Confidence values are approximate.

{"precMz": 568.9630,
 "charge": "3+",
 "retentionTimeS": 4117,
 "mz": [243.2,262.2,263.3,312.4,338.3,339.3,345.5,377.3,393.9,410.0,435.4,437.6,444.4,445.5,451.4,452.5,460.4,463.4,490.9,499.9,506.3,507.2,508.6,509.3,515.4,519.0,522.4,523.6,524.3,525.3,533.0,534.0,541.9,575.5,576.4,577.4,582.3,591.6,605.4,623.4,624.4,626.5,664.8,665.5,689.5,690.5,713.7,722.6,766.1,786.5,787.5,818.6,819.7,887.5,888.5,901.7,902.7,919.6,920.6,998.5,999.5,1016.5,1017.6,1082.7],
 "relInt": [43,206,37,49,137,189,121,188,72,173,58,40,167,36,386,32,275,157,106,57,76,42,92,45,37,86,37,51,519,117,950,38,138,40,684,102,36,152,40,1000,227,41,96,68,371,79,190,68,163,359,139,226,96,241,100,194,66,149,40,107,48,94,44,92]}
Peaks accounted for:
y2: 262.2
y3: 377.3
y4: 524.3
y5: 623.4
y5++: 312.4
y6: 786.5
y6++: 393.9
y7: 887.5
y7++: 444.4
y8: 1016.5
b2: 463.4
b3: 576.4
b4: 689.5
b4++: 345.5
b5: 818.6
b6: 919.6
b6++: 460.4
b7: 1082.7
b7++: 541.9
b8++: 591.6
b9++: 664.8
b10++: 722.6
b11++: 766.1
y4-H2O: 506.3
y5-H2O: 605.4
y8-H2O: 998.5
y8-H2O++: 499.9
b6-H2O: 901.7
b6-H2O++: 451.4
b7-H2O++: 533.0
b10-H2O++: 713.7
y4 13C: 525.3
b3 13C: 577.4
y5 13C: 624.4
b4 13C: 690.5
y6 13C: 787.5
b5 13C: 819.7
y7 13C: 888.5
b6-H2O 13C: 902.7
b6 13C: 920.6
y8 13C: 1017.6
Peptide matches:
1. [iTRAQ8plex]-SAIIETYVM[Oxidation]DSR (confident)
Modified residues: an iTRAQ 8-plex tag on the N-terminus and oxidation on M9
Chemical formula: C66[13C]7H121N18[15N]O25S
Theoretical neutral mass: 1703.8707 Da
Precursor error: -2.1 ppm
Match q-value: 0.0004
Source protein: GRIP1-associated protein 1 (Gripap1, Q9JHZ4)
Location: 743-754
Order not fixed by the main ion series: S1-A2

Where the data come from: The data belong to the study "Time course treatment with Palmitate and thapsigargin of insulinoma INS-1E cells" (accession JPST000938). The sample was prepared from Rattus rattus. Recorded for this sample: material: INS-1E insulinoma cells; strain: INS-1E. Proteins were digested with trypsin. Instrument: LTQ Orbitrap Velos (fragmentation by CID). MS2 resolution: low (0.5 m/z tolerance).